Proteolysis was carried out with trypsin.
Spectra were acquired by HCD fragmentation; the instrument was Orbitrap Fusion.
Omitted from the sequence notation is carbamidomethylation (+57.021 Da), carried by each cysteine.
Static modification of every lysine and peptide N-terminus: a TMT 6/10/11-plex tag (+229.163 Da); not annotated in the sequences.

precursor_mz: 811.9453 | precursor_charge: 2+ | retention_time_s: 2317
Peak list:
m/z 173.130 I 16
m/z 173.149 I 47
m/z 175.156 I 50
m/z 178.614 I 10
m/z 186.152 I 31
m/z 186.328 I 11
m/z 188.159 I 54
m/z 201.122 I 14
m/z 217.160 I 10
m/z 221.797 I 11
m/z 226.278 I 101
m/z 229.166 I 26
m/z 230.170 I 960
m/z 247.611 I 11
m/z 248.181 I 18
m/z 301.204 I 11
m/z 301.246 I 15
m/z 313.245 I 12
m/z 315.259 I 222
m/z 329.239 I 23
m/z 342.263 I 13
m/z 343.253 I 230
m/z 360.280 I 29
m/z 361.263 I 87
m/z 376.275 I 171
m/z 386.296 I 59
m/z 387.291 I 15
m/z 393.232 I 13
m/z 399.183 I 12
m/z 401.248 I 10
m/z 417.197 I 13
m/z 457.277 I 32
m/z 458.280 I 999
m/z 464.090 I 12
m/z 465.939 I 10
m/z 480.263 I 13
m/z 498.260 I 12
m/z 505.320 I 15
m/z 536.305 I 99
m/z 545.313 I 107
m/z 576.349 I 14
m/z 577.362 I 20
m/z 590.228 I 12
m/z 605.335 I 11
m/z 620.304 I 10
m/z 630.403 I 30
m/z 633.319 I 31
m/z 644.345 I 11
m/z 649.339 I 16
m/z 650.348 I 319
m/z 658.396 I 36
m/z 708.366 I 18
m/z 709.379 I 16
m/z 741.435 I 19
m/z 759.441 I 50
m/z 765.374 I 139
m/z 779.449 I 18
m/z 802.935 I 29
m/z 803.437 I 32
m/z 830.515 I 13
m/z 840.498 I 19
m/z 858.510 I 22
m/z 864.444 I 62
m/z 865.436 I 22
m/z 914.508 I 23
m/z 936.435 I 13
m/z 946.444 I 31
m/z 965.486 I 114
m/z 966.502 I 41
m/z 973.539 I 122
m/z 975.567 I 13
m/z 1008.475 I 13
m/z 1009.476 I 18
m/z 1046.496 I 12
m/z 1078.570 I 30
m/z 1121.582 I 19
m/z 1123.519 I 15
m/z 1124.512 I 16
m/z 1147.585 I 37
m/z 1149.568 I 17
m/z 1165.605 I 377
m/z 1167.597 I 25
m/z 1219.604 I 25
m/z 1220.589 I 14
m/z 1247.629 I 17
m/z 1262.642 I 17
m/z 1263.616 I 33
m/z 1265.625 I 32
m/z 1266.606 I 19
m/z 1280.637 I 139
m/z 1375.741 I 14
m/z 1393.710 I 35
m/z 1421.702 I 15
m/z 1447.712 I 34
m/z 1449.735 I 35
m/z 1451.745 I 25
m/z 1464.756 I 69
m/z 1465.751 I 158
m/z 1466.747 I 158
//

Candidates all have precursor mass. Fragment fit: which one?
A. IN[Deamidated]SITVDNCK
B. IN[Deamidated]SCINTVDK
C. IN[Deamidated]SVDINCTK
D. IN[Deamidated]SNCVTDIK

IN[Deamidated]SITVDNCK, listed as A. Matched b and y fragment ions: 16 for A, 8 for B, 8 for C and 8 for D.

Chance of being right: 0.99
Assignments: 201.122 internal SI, 230.170 intact tag, 315.259 a1, 343.253 b1, 376.275 y1, 417.197 internal N[Deamidated]SIT, 458.280 b2, 536.305 y2, 545.313 b3, 630.403 a4, 633.319 y3-NH3, 650.348 y3, 658.396 b4, 741.435 b5-H2O, 759.441 b5, 765.374 y4, 802.935 parent-H2O^2, 803.437 parent-NH3^2, 830.515 a6, 840.498 b6-H2O, 858.510 b6, 864.444 y5, 965.486 y6, 973.539 b7, 1078.570 y7, 1147.585 y8-H2O, 1165.605 y8, 1263.616 y9-NH3, 1280.637 y9